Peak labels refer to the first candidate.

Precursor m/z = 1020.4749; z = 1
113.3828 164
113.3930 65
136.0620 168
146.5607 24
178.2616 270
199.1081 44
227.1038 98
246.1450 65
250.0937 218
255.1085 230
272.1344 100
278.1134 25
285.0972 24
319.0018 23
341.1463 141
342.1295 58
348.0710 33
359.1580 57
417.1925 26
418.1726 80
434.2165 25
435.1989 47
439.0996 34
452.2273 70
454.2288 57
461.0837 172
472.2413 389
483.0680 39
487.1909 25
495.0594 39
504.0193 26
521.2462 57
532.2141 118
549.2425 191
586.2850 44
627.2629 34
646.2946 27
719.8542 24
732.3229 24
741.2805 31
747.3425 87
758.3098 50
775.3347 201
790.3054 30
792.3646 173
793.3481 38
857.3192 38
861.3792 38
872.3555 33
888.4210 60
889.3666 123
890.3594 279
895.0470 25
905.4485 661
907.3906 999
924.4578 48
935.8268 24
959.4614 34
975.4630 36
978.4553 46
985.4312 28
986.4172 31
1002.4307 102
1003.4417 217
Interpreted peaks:
* 246.1450 = y2
* 272.1344 = b2
* 341.1463 = int. NPE
* 434.2165 = int. RYN
* 435.1989 = b3
* 454.2288 = y4-H2O
* 472.2413 = y4
* 521.2462 = a4
* 532.2141 = b4-NH3
* 549.2425 = b4
* 586.2850 = y5
* 646.2946 = b5
* 732.3229 = y6-NH3
* 747.3425 = a6
* 758.3098 = b6-NH3
* 775.3347 = b6
* 872.3555 = b7-NH3
* 888.4210 = y7-NH3
* 905.4485 = y7
* 1003.4417 = precursor-NH3
Leading candidate: DRYNPENL - 0.99
Calculated monoisotopic mass: 1019.4672 Da; Intensity explained: 38%; Cleavages seen: 6 of 7; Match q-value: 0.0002; Observed mass: 1019.468 Da

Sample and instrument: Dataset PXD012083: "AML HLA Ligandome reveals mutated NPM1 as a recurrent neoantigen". Source species: Homo sapiens. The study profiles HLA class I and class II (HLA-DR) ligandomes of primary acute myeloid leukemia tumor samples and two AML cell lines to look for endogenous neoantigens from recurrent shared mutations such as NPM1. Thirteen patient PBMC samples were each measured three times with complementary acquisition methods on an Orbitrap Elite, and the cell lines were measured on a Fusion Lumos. Conditions of this sample: clinical group: acute myeloid leukemia; extract: HLA-bound peptides (immunoprecipitation). Protease digestion: not performed. The data were collected using HCD fragmentation.